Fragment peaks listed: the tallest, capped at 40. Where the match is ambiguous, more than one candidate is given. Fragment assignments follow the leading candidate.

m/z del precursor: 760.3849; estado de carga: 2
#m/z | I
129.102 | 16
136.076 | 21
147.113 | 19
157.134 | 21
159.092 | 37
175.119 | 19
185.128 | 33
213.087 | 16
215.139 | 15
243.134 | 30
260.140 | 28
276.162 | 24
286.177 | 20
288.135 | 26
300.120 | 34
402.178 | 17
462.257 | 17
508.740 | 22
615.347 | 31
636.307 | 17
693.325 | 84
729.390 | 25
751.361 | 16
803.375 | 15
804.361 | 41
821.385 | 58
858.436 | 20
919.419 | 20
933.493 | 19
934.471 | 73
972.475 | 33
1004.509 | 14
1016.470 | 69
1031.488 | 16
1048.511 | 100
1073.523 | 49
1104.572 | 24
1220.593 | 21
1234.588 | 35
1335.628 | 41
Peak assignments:
147.113,y1
462.257,y4
636.307,y5
693.325,y6
821.385,y7
934.471,y8
1048.511,y9
1234.588,y10
1335.628,y11
185.128,b2
286.177,b3
129.102,y1-H2O
803.375,y7-H2O
804.361,y7-NH3
1031.488,y9-NH3
157.134,a2
260.140,int TW-CO
288.135,int TW
402.178,int TWN
159.092,W immonium
Ranking:
1) LATWNLQGC(+71.04)SVEK: 90%
Modifications: propionamide on C9
Calculated mass: 1518.7501 Da
Precursor error: +3.4 ppm
Share of listed intensity explained: 58%
Bond coverage: 9 of 12
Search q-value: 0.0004
From protein: Endonuclease/exonuclease/phosphatase family domain-containing protein 1 (EEPD1, Q7L9B9)
Measured neutral mass: 1518.755 Da

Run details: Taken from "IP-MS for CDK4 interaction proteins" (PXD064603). The sample derives from Homo sapiens. The proteins had been digested by trypsin. The spectra come from Orbitrap Fusion Lumos, and fragmentation was by HCD.